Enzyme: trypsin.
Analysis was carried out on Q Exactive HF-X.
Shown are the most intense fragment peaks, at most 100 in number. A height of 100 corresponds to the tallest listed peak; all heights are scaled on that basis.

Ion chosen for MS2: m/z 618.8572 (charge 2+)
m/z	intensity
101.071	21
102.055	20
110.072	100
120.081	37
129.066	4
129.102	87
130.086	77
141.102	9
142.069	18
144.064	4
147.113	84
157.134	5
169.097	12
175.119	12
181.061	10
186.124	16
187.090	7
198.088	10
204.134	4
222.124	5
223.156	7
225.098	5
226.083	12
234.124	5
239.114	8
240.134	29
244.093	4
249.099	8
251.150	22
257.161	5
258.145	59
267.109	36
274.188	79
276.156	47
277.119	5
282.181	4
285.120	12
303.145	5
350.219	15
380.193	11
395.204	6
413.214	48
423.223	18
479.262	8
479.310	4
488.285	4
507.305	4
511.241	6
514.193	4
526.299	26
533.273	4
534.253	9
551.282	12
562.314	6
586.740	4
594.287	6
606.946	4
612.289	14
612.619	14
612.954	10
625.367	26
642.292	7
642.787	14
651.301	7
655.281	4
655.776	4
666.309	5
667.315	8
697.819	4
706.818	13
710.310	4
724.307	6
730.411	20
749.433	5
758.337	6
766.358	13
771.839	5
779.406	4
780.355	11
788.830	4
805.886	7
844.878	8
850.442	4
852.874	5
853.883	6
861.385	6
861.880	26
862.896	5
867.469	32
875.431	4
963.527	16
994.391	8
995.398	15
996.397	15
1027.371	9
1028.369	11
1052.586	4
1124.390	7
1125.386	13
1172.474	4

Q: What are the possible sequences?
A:
1) LAK[Carbamidomethyl]HLEVDVR [very likely, 90%]

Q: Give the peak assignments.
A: 175.119 (y1) | 274.188 (y2) | 488.285 (y4) | 730.411 (y6) | 867.469 (y7) | 1052.586 (y8) | 562.314 (y9++) | 507.305 (b4) | 749.433 (b6) | 963.527 (b8) | 257.161 (y2-NH3) | 850.442 (y7-NH3) | 157.134 (a2) | 479.310 (a4) | 102.055 (Imm-E) | 110.072 (Imm-H)